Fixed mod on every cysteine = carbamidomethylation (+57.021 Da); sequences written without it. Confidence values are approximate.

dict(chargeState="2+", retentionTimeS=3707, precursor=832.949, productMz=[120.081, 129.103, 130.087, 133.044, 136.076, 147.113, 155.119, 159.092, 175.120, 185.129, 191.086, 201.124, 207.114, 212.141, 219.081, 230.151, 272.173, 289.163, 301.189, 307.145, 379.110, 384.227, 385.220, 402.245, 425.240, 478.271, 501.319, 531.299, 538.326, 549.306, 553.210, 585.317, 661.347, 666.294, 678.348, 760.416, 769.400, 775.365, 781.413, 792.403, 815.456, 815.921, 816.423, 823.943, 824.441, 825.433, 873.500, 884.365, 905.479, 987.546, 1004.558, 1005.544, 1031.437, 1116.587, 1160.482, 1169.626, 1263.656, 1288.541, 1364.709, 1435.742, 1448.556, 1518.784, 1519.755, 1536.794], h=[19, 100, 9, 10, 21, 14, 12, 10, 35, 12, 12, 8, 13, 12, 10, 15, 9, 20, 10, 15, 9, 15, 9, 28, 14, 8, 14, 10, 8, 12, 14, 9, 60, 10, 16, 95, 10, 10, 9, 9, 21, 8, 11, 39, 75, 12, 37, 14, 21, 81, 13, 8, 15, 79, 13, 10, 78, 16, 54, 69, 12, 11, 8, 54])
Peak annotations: 175.120 y1; 289.163 y2; 402.245 y3; 501.319 y4; 661.347 y5; 760.416 y6; 873.500 y7; 987.546 y8; 1116.587 y9; 1364.709 y11; 1435.742 y12; 1536.794 y13; 230.151 b2; 301.189 b3; 549.306 b5; 678.348 b6; 905.479 b8; 1263.656 b11; 385.220 y3-NH3; 1518.784 y13-H2O; 1519.755 y13-NH3; 212.141 b2-H2O; 384.227 b4-H2O; 531.299 b5-H2O; 775.365 b7-NH3; 823.943 precursor-H2O++; 824.441 precursor-NH3++; 120.081 immonium F; 133.044 immonium C(cam)
Putative peptide: KTATFENIVCVLNR [secure, 99%]
Mods: only the fixed ones
Monoisotopic mass: 1663.8716 Da
Protein: TNF receptor-associated factor 2 (TRAF2, Q12933)
Organism: Homo sapiens

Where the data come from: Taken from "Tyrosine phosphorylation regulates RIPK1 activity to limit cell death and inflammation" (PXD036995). The sample comes from Homo sapiens. The digesting enzyme was trypsin. For these measurements the instrument was Orbitrap Fusion and fragmentation was done by HCD.